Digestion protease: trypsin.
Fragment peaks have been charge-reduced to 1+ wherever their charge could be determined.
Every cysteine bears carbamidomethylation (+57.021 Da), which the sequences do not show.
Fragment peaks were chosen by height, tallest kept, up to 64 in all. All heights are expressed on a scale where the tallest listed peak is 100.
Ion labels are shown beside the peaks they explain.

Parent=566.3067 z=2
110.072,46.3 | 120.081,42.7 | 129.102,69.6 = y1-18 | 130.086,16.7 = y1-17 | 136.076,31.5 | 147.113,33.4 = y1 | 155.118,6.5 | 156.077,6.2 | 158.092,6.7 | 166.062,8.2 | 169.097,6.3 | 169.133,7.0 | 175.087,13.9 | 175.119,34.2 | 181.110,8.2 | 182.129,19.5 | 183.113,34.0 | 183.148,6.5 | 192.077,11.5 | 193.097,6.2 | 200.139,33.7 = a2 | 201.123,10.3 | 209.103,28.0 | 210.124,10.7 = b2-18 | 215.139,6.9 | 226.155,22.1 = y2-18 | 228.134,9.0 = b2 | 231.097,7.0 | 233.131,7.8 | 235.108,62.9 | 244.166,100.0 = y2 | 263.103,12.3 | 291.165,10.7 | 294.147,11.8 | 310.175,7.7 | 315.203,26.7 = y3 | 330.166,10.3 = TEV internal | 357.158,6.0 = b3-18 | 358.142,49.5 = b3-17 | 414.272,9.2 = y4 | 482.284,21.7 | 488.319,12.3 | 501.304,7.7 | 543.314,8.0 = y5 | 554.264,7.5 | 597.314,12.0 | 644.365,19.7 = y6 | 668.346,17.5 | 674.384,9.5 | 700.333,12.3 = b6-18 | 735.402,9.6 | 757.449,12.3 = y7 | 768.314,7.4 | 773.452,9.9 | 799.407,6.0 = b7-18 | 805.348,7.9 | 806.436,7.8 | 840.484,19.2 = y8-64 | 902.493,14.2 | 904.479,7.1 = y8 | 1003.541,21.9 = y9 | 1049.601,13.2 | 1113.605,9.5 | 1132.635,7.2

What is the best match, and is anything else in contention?
  QVM[Oxidation]LTEVAPK - 99%

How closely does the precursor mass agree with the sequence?
m/z calculated: 566.3075. Resulting error: -1.5 ppm.

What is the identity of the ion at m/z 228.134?
The ion observed at m/z 228.134 is b2. It represents the first 2 residues (QV), charge 1+.

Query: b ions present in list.
b2.